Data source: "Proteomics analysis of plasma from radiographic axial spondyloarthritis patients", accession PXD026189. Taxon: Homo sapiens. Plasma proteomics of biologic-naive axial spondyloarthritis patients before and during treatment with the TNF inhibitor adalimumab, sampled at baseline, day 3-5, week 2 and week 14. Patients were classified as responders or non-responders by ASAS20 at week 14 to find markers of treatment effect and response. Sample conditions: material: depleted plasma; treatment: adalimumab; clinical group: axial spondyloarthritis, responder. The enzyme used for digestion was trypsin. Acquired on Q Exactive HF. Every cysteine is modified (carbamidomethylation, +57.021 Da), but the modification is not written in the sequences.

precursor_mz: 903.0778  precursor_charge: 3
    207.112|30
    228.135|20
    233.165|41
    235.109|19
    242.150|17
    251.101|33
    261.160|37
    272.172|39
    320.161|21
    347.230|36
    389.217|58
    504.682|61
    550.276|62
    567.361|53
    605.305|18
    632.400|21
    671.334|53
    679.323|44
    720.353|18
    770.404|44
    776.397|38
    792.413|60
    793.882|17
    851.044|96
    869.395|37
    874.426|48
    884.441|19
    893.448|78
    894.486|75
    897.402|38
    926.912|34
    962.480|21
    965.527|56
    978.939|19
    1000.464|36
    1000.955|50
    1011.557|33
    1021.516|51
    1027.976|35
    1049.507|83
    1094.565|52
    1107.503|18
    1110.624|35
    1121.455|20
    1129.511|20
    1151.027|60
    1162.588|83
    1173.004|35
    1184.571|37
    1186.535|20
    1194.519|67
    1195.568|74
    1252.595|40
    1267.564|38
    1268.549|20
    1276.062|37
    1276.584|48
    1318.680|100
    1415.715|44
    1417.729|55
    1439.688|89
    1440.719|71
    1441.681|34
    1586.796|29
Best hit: GVYSSDVFDIFPGTYQTLEMFPR with a potassium ion in place of a proton (+37.956 Da); the site is not settled - high
Organism: Homo sapiens
Peak assignments:
272.17  y2
550.28  y4
679.32  y5
792.41  y6
893.45  y7
1021.52  y8
1184.57  y9
1439.69  y12
720.35  y12++
1586.80  y13
793.88  y13++
926.91  y15++
1000.46  y16++
1107.50  y18++
1151.03  y19++
1194.52  y20++
1276.06  y21++
851.04  y21+++
320.16  b3
1121.46  b10
1268.55  b11
1267.56  y21-NH3++
897.40  precursor-NH3+++